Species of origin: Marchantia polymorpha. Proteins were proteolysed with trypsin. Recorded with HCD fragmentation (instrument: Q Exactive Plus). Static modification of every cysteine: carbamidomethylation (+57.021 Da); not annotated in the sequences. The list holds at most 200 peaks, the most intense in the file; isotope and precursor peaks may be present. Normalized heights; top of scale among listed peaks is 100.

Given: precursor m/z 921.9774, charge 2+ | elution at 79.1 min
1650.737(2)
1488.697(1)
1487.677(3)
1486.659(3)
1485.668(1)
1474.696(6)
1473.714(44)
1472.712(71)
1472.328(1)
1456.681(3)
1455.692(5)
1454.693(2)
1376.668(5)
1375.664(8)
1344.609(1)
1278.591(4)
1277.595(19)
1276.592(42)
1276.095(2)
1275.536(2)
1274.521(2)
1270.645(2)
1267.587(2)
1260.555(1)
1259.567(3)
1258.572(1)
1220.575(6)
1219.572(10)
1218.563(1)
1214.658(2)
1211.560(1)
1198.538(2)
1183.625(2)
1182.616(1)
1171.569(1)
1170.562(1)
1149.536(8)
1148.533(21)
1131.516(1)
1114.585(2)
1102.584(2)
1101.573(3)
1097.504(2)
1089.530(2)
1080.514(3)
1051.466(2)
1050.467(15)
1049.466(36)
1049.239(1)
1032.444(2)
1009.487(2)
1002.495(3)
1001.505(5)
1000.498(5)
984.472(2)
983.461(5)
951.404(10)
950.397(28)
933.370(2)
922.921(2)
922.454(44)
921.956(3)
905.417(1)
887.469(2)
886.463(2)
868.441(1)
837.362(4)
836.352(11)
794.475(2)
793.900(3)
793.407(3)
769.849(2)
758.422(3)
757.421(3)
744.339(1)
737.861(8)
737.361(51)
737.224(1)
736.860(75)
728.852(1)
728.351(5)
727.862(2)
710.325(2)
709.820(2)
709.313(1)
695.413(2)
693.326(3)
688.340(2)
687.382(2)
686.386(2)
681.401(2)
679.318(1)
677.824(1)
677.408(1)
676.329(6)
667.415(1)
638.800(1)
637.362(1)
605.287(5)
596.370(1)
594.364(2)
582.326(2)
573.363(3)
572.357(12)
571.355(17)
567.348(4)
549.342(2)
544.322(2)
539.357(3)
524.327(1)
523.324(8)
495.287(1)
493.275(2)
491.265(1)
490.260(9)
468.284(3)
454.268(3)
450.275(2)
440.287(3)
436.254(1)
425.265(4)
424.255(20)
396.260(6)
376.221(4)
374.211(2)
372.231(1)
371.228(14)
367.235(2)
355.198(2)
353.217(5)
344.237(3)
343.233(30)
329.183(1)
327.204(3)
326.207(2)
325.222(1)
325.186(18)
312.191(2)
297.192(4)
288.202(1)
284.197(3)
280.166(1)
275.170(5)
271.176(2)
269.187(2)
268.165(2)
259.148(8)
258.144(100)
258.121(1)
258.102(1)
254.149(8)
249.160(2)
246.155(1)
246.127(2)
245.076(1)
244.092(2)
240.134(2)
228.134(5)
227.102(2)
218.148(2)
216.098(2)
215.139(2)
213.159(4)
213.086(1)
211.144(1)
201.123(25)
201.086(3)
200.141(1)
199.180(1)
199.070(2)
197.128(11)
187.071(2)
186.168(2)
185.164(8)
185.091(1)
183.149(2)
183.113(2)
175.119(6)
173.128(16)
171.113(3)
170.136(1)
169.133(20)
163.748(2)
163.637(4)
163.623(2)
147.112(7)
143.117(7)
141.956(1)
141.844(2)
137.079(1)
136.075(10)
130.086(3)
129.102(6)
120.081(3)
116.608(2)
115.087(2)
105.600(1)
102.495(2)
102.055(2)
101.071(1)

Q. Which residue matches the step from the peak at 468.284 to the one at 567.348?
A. The spacing comes out at 99.064. That corresponds to valine (V), residue mass 99.068.

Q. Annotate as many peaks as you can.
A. 129.102 y(1)-H2O, 130.086 y(1)-NH3, 143.117 internal LG-CO, 147.112 y(1), 169.133 internal PV-CO, 170.136 internal PV-CO 13C, 171.113 internal LG, 173.128 a(2), 183.113 b(2)-H2O, 183.149 internal LP-CO, 187.071 internal AD, 197.128 internal PV, 200.141 y(2)-H2O, 201.123 b(2), 211.144 internal LP, 216.098 internal NT, 218.148 y(2), 228.134 internal VGA, 240.134 b(3)-H2O, 254.149 internal PVG, 258.144 b(3), 259.148 b(3) 13C, 268.165 internal GLP, 275.170 y(3), 284.197 internal LGL, 325.186 internal PVGA, 327.204 internal VGAV, 343.233 a(4), 344.237 a(4) 13C, 353.217 b(4)-H2O, 367.235 internal GLPV, 371.228 b(4), 372.231 b(4) 13C, 376.221 y(4), 424.255 internal PVGAV, 440.287 a(5), 450.275 b(5)-H2O, 468.284 b(5), 490.260 y(5), 491.265 y(5) 13C, 523.324 internal PVGAVV, 524.327 internal PVGAVV 13C, 539.357 a(6), 549.342 b(6)-H2O, 567.348 b(6), 605.287 y(6), 638.800 y(13) 2+, 667.415 a(8), 676.329 y(7), 688.340 y(14) 2+, 695.413 b(8), 727.862 y(15)-H2O 2+, 728.351 y(15)-NH3 2+, 728.852 y(15)-NH3 2+ 13C, 736.860 y(15) 2+, 737.361 y(15) 2+ 13C, 737.861 y(15) 2+ 13C2, 793.407 y(16) 2+, 794.475 b(9), 836.352 y(8), 837.362 y(8) 13C, 933.370 y(9)-NH3, 950.397 y(9), 951.404 y(9) 13C, 1032.444 y(10)-NH3, 1049.466 y(10), 1050.467 y(10) 13C, 1051.466 y(10) 13C2, 1131.516 y(11)-NH3, 1148.533 y(11), 1149.536 y(11) 13C, 1219.572 y(12), 1220.575 y(12) 13C, 1258.572 y(13)-H2O, 1259.567 y(13)-NH3, 1276.592 y(13), 1277.595 y(13) 13C, 1278.591 y(13) 13C2, 1375.664 y(14), 1376.668 y(14) 13C, 1454.693 y(15)-H2O, 1455.692 y(15)-NH3, 1472.712 y(15), 1473.714 y(15) 13C

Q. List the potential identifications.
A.
  SLGLPVGAVVNCADNTGAK (high, 99%)
Probably co-isolated: IVDEEGERLEGEEYINEADPSVLR (3+, m/z 921.11): 175.119 y(1), 213.159 b(2), 288.202 y(2), 571.355 y(5), 686.386 y(6), 757.421 y(7), 886.463 y(8), 1000.498 y(9), 1170.562 b(10), 1485.668 b(13)